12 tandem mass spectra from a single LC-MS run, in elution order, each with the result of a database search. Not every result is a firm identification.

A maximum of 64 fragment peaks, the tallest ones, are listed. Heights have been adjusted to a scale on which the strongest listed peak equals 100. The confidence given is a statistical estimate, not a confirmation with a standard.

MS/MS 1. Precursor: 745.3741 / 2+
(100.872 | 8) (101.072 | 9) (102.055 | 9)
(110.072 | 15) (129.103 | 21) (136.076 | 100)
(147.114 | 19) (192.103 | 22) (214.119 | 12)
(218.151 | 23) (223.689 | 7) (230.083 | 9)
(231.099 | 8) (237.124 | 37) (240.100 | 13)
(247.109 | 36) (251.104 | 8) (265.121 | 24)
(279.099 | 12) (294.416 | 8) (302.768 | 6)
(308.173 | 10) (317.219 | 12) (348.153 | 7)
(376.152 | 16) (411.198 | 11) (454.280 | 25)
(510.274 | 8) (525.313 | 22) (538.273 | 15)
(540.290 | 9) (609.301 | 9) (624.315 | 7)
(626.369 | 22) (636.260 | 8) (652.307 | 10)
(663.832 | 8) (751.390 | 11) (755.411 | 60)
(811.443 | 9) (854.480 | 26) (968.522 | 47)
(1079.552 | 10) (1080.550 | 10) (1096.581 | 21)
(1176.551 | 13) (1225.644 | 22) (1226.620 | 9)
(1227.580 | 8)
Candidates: {"YTEQNVETAHVAK": "99%"}
Fragment matches: 147.114 (y1 +K), 218.151 (y2 +A), 317.219 (y3 +V), 454.280 (y4 +H), 525.313 (y5 +A), 626.369 (y6 +T), 755.411 (y7 +E), 854.480 (y8 +V), 968.522 (y9 +N), 1096.581 (y10 +Q), 1225.644 (y11 +E), 663.832 (y12++ +T), 265.121 (b2 +YT), 636.260 (b5 +EQN), 129.103 (y1-H2O), 1079.552 (y10-NH3), 540.290 (y10-NH3++), 247.109 (b2-H2O), 376.152 (b3-H2O), 237.124 (a2), 214.119 (internal NV), 231.099 (internal TE), 308.173 (internal AHV), 101.072 (immonium Q), 102.055 (immonium E), 110.072 (immonium H), 136.076 (immonium Y), 1080.550 (y10-NH3 isotope)

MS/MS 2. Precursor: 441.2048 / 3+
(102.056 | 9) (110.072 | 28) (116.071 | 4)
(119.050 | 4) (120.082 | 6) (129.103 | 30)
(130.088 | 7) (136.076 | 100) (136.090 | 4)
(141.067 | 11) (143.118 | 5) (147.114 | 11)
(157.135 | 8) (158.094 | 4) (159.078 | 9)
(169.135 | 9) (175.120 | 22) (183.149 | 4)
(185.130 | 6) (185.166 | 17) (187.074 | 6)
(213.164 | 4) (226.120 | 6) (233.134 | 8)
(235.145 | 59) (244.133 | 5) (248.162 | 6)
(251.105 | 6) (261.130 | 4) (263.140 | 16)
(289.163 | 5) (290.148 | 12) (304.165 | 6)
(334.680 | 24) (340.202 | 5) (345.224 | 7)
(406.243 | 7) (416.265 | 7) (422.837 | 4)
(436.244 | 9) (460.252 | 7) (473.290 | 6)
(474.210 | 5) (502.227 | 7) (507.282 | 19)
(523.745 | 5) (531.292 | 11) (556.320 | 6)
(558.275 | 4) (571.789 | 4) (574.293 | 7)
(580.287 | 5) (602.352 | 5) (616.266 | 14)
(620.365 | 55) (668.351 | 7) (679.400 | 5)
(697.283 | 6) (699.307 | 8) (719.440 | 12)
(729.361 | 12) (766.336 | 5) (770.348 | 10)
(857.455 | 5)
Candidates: {"ADYDKINPDDR": "90%"}
Fragment matches: 175.120 (y1 +R), 290.148 (y2 +D), 502.227 (y4 +PD), 616.266 (y5 +N), 729.361 (y6 +I), 857.455 (y7 +K), 187.074 (b2 +AD), 158.094 (y1-NH3), 159.078 (a2), 136.076 (immonium Y)

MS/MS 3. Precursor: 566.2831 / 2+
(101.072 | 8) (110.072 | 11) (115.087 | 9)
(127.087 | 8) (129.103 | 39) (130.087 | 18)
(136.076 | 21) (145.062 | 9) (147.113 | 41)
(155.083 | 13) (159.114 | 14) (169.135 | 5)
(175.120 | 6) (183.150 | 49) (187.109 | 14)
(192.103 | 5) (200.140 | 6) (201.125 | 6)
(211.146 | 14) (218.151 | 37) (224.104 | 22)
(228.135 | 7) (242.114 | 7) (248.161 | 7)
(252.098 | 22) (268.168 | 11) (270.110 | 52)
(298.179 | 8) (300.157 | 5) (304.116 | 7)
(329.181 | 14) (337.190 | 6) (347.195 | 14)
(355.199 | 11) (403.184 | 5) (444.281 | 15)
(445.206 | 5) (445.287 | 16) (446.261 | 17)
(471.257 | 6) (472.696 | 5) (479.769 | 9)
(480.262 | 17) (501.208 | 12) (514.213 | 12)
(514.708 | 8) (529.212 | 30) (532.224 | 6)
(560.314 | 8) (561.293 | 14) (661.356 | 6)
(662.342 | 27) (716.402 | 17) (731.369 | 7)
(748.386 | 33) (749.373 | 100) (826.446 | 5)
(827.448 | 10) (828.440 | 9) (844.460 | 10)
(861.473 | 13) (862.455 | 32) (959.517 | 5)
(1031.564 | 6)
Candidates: {"DGPLSTN(deam)VEAK": "98%"}
Fragment matches: 147.113 (y1 +K), 218.151 (y2 +A), 347.195 (y3 +E), 446.261 (y4 +V), 561.293 (y5 +N(deam)), 662.342 (y6 +T), 749.373 (y7 +S), 862.455 (y8 +L), 959.517 (y9 +P), 480.262 (y9++), 270.110 (b3 +DGP), 129.103 (y1-H2O), 130.087 (y1-NH3), 200.140 (y2-H2O), 201.125 (y2-NH3), 329.181 (y3-H2O), 731.369 (y7-H2O), 844.460 (y8-H2O), 471.257 (y9-H2O++), 252.098 (b3-H2O), 145.062 (a2), 242.114 (a3), 127.087 (internal GP-CO), 155.083 (internal GP), 183.150 (internal PL-CO), 211.146 (internal PL), 268.168 (internal GPL), 298.179 (internal PLS), 300.157 (internal VEA), 304.116 (internal STN(deam)), 355.199 (internal GPLS), 403.184 (internal STN(deam)V)

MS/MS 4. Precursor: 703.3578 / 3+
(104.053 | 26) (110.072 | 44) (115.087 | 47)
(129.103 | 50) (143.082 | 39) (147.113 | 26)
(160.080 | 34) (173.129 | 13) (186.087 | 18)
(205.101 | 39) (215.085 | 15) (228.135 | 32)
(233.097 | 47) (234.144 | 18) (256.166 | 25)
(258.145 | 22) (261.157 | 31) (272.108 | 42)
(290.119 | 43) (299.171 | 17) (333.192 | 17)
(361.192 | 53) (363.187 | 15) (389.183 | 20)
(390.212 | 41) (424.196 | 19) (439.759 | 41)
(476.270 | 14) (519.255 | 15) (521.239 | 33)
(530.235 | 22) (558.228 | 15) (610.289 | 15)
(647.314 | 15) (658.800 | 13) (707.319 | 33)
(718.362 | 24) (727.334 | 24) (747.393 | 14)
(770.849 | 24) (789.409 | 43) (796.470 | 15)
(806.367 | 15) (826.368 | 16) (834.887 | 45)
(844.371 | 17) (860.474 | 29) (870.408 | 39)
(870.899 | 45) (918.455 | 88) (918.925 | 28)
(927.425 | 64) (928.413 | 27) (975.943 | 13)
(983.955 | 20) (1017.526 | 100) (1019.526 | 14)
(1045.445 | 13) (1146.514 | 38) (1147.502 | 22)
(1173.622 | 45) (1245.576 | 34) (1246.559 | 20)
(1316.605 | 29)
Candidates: {"TGSTEPKMTGVVEANQIESK isolated at M+2": "90%"}
Fragment matches: 147.113 (y1 +K), 234.144 (y2 +S), 363.187 (y3 +E), 476.270 (y4 +I), 718.362 (y6 +NQ), 789.409 (y7 +A), 918.455 (y8 +E), 1017.526 (y9 +V), 1173.622 (y11 +GV), 129.103 (y1-H2O), 256.166 (internal GVV), 258.145 (internal TGV), 272.108 (internal MTG-H2O), 290.119 (internal MTG), 361.192 (internal KMT), 389.183 (internal MTGV), 104.053 (immonium M)

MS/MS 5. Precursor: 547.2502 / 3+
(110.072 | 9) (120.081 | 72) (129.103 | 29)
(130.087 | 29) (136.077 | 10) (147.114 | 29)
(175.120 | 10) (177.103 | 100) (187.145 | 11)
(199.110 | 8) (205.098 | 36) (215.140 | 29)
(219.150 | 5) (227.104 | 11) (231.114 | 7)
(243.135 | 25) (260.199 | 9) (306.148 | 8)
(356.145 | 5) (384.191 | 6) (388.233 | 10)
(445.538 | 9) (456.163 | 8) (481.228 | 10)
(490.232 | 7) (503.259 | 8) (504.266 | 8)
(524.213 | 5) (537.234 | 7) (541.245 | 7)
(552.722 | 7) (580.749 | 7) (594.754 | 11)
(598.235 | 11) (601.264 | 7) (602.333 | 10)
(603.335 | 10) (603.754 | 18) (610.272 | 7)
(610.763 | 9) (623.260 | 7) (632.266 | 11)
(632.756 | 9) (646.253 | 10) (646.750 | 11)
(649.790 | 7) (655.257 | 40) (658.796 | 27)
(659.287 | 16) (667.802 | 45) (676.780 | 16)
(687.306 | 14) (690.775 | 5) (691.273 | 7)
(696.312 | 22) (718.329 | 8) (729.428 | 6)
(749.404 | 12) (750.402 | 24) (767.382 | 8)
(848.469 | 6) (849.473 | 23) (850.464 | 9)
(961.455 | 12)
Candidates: {"GFTPEEPDGLNNALK + a calcium ion in place of two protons (+37.947 Da) (site open)": "40%", "another sequence or form": "60%"}
Fragment matches: 147.114 (y1 +K), 260.199 (y2 +L), 729.428 (y7), 490.232 (y9++ +PD(ca)), 667.802 (y12++ +PEE), 445.538 (y12+++), 718.329 (y13++ +T), 205.098 (b2 +GF), 306.148 (b3 +T), 129.103 (y1-H2O), 130.087 (y1-NH3), 961.455 (y9-H2O), 481.228 (y9-H2O++), 610.272 (y11-H2O++), 610.763 (y11-NH3++), 658.796 (y12-H2O++), 659.287 (y12-NH3++), 177.103 (a2), 541.245 (p-H2O+++), 199.110 (internal TP), 227.104 (internal PE), 356.145 (internal PEE), 120.081 (immonium F)

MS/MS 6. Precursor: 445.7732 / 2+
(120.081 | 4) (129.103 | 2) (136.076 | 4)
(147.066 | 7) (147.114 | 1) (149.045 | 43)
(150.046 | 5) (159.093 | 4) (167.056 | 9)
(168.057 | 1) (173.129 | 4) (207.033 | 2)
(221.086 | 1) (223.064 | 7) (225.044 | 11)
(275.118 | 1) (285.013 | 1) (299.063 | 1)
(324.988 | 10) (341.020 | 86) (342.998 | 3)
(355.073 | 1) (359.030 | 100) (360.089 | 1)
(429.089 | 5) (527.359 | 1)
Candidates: {"SLYPLIGK": "35%", "another sequence or form": "65%"}
Fragment matches: 147.114 (y1 +K), 527.359 (y5), 129.103 (y1-H2O), 173.129 (a2), 136.076 (immonium Y)

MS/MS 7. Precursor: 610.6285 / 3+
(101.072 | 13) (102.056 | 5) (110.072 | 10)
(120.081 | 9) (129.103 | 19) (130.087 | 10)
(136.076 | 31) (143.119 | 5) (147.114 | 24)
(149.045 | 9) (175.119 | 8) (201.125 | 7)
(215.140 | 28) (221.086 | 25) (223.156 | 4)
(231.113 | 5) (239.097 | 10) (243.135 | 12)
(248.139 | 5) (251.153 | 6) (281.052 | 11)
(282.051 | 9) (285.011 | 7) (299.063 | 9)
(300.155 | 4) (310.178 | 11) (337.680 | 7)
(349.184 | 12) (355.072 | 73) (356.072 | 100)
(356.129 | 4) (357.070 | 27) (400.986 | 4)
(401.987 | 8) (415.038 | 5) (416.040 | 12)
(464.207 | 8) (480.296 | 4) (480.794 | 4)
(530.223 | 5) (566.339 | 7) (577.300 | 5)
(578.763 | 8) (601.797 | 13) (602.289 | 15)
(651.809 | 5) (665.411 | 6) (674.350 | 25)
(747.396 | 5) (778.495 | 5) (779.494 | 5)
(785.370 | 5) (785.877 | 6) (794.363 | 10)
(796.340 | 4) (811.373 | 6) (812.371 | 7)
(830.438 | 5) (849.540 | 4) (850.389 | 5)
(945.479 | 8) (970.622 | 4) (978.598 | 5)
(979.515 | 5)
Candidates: {"LEGIDVFDTKPLDSSR with a calcium ion in place of two protons (+37.947 Da); the site is not settled": "90%"}
Fragment matches: 175.119 (y1 +R), 349.184 (y3 +SS), 464.207 (y4 +D), 577.300 (y5 +L), 674.350 (y6 +P), 337.680 (y6++), 651.809 (y11++), 794.363 (y14++ +GID), 243.135 (b2 +LE), 300.155 (b3 +G), 578.763 (b10++), 785.370 (y14-H2O++), 850.389 (y15-NH3++), 215.140 (a2), 102.056 (immonium E), 120.081 (immonium F), 785.877 (y14-H2O++ isotope)

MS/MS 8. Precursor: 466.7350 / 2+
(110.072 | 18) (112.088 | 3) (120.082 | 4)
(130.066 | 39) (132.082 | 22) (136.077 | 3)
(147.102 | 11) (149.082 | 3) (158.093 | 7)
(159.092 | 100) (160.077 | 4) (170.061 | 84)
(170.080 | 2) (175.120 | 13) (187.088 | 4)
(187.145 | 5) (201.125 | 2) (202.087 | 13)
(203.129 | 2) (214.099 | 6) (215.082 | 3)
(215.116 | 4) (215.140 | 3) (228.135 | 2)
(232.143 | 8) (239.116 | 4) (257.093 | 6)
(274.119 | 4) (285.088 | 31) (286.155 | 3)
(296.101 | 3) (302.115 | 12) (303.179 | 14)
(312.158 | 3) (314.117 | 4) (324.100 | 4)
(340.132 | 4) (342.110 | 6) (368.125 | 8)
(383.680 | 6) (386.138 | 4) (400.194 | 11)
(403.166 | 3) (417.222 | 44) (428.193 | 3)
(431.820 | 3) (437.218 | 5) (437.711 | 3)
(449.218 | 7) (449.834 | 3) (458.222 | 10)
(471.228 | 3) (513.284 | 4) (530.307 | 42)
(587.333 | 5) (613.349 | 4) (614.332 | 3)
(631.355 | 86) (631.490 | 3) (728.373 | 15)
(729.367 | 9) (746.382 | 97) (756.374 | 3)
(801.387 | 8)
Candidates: {"WDTLNAGR": "99%"}
Fragment matches: 175.120 (y1 +R), 232.143 (y2 +G), 303.179 (y3 +A), 417.222 (y4 +N), 530.307 (y5 +L), 631.355 (y6 +T), 746.382 (y7 +D), 302.115 (b2 +WD), 403.166 (b3 +T), 158.093 (y1-NH3), 215.116 (y2-NH3), 286.155 (y3-NH3), 400.194 (y4-NH3), 513.284 (y5-NH3), 613.349 (y6-H2O), 614.332 (y6-NH3), 728.373 (y7-H2O), 274.119 (a2), 458.222 (p-NH3++), 187.145 (internal TL-CO), 215.140 (internal TL), 228.135 (internal LN), 112.088 (immonium R-NH3), 159.092 (immonium W)

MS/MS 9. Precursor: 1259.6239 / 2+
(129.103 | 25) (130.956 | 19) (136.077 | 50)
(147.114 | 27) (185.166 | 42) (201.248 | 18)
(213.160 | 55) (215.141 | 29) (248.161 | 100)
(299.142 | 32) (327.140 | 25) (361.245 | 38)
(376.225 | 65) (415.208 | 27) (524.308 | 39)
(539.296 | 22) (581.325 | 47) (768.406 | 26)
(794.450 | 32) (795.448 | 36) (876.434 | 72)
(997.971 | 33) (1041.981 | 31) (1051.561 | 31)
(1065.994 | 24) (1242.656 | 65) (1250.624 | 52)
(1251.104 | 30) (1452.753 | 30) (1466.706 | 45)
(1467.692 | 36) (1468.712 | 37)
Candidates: {"IVYYLDSPDREDWAGGVGYITK isolated at M+1": "90%"}
Fragment matches: 147.114 (y1 +K), 248.161 (y2 +T), 361.245 (y3 +I), 524.308 (y4 +Y), 581.325 (y5 +G), 794.450 (y8 +GGV), 1051.561 (y10 +WA), 213.160 (b2 +IV), 376.225 (b3 +Y), 539.296 (b4 +Y), 1466.706 (b12), 129.103 (y1-H2O), 185.166 (a2), 1250.624 (p-NH3++), 215.141 (internal IT), 136.077 (immonium Y), 795.448 (y8 isotope)

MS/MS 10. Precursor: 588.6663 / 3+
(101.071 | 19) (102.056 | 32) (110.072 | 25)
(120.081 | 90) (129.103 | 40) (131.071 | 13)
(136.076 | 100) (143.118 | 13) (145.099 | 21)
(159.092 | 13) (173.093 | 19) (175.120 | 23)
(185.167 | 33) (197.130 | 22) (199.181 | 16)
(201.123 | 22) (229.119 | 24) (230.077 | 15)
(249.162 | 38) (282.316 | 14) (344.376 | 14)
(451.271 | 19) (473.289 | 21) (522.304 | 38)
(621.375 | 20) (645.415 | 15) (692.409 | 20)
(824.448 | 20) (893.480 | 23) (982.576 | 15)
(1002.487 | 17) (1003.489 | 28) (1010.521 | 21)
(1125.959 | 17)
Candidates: {"VIGIDLGTTNSAVAYIR isolated at M+1": "90%"}
Fragment matches: 175.120 (y1 +R), 451.271 (y3 +YI), 522.304 (y4 +A), 621.375 (y5 +V), 692.409 (y6 +A), 893.480 (y8 +NS), 185.167 (a2), 136.076 (immonium Y)

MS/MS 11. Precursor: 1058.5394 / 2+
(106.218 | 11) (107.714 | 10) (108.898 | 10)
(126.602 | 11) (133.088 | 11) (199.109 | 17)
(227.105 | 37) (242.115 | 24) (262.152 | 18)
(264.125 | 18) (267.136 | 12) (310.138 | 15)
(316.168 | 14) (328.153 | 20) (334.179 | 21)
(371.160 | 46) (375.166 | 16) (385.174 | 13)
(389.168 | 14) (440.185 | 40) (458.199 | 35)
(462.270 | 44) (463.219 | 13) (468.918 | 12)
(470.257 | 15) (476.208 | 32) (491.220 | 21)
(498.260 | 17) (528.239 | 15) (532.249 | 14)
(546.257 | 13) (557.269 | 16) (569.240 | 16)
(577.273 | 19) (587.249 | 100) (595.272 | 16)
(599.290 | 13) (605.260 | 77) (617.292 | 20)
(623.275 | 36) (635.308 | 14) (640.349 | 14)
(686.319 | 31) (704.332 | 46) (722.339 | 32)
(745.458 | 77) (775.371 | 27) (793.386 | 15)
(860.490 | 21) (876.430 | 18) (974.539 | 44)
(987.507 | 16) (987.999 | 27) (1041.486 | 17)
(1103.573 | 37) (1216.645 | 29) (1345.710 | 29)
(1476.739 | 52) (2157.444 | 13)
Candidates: {"AAPETGIMELENN(deam)GLITVSR": "99%"}
Fragment matches: 262.152 (y2 +SR), 462.270 (y4 +TV), 745.458 (y7 +GLI), 860.490 (y8 +N(deam)), 974.539 (y9 +N), 1103.573 (y10 +E), 1216.645 (y11 +L), 1345.710 (y12 +E), 1476.739 (y13 +M), 987.507 (y18++), 328.153 (internal PET), 385.174 (internal PETG), 498.260 (internal PETGI)

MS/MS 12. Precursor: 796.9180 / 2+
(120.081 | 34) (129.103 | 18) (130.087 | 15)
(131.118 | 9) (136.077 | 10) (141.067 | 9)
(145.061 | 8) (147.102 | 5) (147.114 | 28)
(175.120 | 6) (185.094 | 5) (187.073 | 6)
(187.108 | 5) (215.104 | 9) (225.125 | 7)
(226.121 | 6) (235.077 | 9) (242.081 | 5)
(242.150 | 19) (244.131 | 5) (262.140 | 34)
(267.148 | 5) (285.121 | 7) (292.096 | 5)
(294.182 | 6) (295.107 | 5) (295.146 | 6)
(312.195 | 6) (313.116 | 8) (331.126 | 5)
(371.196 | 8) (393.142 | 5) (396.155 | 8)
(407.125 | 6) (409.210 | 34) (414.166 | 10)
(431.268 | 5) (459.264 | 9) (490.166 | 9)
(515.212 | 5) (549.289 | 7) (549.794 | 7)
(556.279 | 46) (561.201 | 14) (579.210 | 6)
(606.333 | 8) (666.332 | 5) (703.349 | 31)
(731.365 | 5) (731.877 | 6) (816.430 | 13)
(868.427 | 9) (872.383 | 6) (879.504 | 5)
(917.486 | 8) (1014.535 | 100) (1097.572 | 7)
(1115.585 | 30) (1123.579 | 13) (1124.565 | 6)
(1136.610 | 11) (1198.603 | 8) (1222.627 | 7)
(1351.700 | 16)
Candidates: {"LQEVDEFKENLTK": "80%", "another sequence or form": "20%"}
Fragment matches: 147.114 (y1 +K), 879.504 (y7), 1123.579 (y9 +DE), 1222.627 (y10 +V), 1351.700 (y11 +E), 242.150 (b2 +LQ), 371.196 (b3 +E), 129.103 (y1-H2O), 130.087 (y1-NH3), 731.365 (y12-H2O++), 731.877 (y12-NH3++), 225.125 (b2-NH3), 120.081 (immonium F)

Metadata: Taxon: Saccharomyces cerevisiae. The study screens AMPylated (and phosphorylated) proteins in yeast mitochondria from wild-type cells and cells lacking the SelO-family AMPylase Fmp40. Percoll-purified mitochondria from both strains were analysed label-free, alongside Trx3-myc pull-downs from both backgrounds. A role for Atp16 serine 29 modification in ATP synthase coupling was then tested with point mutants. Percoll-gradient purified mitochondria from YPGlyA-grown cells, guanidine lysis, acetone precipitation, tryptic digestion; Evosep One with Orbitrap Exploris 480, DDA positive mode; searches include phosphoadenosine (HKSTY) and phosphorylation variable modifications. Recorded for this sample: material: mitochondria; genotype: fmp40 deletion; method: Orbitrap Exploris 480, DDA positive mode. Digest: trypsin. Fragmentation | HCD.